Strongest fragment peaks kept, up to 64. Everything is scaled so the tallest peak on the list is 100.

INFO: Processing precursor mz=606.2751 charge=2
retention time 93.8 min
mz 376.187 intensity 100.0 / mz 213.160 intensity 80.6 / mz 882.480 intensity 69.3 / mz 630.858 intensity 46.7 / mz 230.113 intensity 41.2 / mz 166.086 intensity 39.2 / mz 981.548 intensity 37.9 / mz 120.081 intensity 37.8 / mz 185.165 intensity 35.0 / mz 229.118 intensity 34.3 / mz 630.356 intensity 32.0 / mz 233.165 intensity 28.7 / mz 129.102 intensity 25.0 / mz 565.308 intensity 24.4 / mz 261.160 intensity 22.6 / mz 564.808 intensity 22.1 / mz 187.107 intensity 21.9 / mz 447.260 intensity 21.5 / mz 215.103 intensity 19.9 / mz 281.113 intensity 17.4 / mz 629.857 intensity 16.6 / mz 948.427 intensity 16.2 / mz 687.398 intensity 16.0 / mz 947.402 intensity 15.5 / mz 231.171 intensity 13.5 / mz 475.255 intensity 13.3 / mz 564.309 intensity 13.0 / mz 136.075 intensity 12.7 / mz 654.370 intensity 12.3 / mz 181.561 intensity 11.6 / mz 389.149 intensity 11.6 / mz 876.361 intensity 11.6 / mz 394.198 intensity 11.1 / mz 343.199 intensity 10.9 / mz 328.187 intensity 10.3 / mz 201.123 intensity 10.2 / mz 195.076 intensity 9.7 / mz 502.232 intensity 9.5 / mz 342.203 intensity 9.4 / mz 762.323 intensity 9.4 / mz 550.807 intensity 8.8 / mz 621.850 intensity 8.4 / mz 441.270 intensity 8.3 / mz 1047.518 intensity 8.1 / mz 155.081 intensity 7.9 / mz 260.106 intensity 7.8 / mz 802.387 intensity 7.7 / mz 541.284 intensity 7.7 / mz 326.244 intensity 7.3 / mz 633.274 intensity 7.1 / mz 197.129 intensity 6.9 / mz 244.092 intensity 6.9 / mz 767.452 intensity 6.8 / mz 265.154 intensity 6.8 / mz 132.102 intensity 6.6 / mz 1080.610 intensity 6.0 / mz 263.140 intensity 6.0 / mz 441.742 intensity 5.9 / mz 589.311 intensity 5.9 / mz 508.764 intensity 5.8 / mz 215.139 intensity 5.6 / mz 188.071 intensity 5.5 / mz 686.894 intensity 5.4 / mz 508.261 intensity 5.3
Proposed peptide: MQELMENAVF
How sure: 90%
Modified residues: none | Elemental formula: C52H82N12O17S2 | Monoisotopic mass: 1210.5362 Da | Intensity explained: 13% | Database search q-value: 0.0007 | Protein: Protein Niban 1 (NIBAN1, Q9BZQ8) | Protein positions: 443-452 | Neutral mass: 1210.536 Da | Order not fixed by the main ion series: M1-Q2
Marked peaks: {"120.08": "imm. F", "166.09": "y1", "260.11": "b2", "265.15": "y2", "389.15": "b3", "502.23": "b4", "633.27": "b5", "762.32": "b6", "876.36": "b7", "947.40": "b8"}

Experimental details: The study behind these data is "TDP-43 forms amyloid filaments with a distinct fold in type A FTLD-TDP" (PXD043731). This sample is of Homo sapiens origin. Digestion of the proteins employed chymotrypsin. Fragmentation: HCD; instrument: Orbitrap Eclipse.